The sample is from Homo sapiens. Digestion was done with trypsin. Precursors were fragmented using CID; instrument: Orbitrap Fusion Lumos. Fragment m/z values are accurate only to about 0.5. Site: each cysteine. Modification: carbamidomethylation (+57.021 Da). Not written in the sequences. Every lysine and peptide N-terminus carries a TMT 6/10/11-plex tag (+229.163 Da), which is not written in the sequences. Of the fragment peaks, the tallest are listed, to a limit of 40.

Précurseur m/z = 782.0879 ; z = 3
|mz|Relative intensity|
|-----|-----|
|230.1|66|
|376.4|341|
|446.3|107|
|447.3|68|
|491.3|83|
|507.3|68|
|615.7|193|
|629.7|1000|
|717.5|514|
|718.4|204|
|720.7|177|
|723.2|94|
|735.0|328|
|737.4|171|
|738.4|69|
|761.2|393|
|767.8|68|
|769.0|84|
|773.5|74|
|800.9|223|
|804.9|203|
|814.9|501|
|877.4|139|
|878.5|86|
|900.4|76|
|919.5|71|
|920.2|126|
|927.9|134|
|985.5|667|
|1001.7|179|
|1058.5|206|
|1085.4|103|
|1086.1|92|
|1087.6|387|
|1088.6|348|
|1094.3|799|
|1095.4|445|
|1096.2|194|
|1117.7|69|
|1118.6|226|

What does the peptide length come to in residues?
13 residues long.

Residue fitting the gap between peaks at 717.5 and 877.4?
A gap of 159.9 fits cysteine (C) with carbamidomethylation, residue mass 160.0.

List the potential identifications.
NYTEYKPLCPEDK
P(correct): 99%
Alternatives: none

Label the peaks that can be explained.
376.4 is y(1) | 491.3 is y(2) | 717.5 is y(4) | 877.4 is y(5) | 1087.6 is y(7) | 723.2 is y(8)^2 | 804.9 is y(9)^2 | 919.5 is y(11)^2 | 507.3 is b(2) | 737.4 is b(4) | 900.4 is b(5) | 629.7 is b(6)^2 | 814.9 is b(9)^2 | 927.9 is b(11)^2 | 718.4 is y(4) iso1 | 738.4 is b(4) iso1 | 878.5 is y(5) iso1

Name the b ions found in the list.
b2, b4, b5, b6, b9 and b11.